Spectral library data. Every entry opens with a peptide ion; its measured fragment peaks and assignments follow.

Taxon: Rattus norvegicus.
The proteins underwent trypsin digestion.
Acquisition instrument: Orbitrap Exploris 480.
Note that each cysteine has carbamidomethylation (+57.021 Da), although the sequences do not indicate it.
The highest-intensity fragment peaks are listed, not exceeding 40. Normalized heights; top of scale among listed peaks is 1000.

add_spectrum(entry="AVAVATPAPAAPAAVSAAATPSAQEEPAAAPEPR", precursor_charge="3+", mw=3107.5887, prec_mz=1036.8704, peak_list={1850.882: (66, "y19"), 1692.818: (79, "y17"), 1621.786: (95, "y16"), 1550.744: (163, "y15"), 1449.697: (1000, "y14"), 1194.575: (70, "y11"), 1159.644: (81, "b14"), 1147.612: 87, 1066.516: (72, "y10"), 1046.562: 69, 975.527: 81, 937.474: (98, "y9"), 920.518: (89, "b11"), 851.385: 109, 808.431: (369, "y8"), 807.423: 70, 746.421: 82, 647.352: 62, 642.273: (62, "internal PSAQEE"), 578.329: 69, 569.305: (150, "y5"), 513.302: (183, "b6"), 498.267: (206, "y4"), 492.257: 63, 414.235: 156, 412.255: (99, "b5"), 408.224: (160, "internal PAPAA"), 343.198: (77, "internal AVAT"), 341.218: (150, "b4"), 339.203: (70, "internal PAAV"), 313.223: (71, "a4"), 313.187: 100, 272.173: (175, "y2"), 242.150: (260, "b3"), 240.134: (156, "internal APA"), 226.328: 173, 210.025: 379, 171.113: (118, "b2"), 169.097: (78, "internal PA"), 143.118: (65, "a2")})
Reliability: secure